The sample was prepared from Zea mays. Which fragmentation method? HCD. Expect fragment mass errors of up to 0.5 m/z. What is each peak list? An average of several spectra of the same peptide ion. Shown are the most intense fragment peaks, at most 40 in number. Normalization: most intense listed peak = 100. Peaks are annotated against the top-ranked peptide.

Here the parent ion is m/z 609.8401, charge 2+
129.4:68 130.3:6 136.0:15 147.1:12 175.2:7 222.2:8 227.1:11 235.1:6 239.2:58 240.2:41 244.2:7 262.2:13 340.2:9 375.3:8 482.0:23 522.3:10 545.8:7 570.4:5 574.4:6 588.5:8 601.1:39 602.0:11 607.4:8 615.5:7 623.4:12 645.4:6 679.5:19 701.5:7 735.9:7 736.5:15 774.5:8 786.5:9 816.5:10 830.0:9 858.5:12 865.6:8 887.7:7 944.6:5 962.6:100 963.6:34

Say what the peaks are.
962.6,y(8)
239.2,b(2)-H2O
601.1,precursor-H2O²⁺
963.6,y(8) isotope
482.0,y(8)²⁺
679.5,b(6)-H2O
736.5,y(6)
262.2,y(2)
147.1,y(1)
623.4,y(5)
816.5,a(7)
522.3,y(4)
865.6,y(7)
375.3,y(3)
545.8,y(9)²⁺
244.2,y(2)-H2O
944.6,y(8)-H2O

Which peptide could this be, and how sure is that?
QKPELTFLDK (0.99)